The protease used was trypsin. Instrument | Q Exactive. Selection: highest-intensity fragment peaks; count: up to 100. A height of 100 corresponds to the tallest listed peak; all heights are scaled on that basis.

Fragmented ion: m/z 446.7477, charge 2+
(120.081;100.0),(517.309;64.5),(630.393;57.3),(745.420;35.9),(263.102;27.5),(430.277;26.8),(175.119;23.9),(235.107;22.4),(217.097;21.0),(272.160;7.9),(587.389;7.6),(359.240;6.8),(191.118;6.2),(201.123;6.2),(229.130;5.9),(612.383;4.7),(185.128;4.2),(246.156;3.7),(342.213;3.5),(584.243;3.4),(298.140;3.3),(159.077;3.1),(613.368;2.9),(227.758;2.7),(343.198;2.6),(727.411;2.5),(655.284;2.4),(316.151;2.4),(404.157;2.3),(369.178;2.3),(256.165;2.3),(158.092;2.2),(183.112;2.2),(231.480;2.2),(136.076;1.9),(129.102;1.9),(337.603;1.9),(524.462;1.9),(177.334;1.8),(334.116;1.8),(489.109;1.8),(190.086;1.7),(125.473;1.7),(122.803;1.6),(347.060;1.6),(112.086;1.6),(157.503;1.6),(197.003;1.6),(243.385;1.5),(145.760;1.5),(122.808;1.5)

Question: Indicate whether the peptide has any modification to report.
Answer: No, nothing to report.

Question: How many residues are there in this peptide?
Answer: Residue count: 8.

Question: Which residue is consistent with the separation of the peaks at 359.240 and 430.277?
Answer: A difference of 71.037 is observed; it matches alanine (A), residue mass 71.037.

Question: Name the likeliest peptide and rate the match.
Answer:
- FDLSALAR | 99%

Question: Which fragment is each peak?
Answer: 112.086 [immonium R-NH3], 120.081 [immonium F], 158.092 [y1-NH3], 159.077 [internal-SA], 175.119 [y1], 183.112 [internal-LS-H2O], 185.128 [internal-AL], 201.123 [internal-LS], 229.130 [y2-NH3], 235.107 [a2], 246.156 [y2], 256.165 [internal-ALA], 263.102 [b2], 272.160 [internal-LSA], 298.140 [internal-DLS-H2O], 316.151 [internal-DLS], 342.213 [y3-NH3], 343.198 [internal-SALA], 359.240 [y3], 430.277 [y4], 517.309 [y5], 612.383 [y6-H2O], 613.368 [y6-NH3], 630.393 [y6], 727.411 [y7-H2O], 745.420 [y7]

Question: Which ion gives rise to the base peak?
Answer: The signal at m/z 120.081 corresponds to immonium F, namely the immonium ion of phenylalanine.

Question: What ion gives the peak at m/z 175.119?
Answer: m/z 175.119 is assigned as y1, that is, the last residue (R), charge 1+.

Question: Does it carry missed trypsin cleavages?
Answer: No missed cleavages.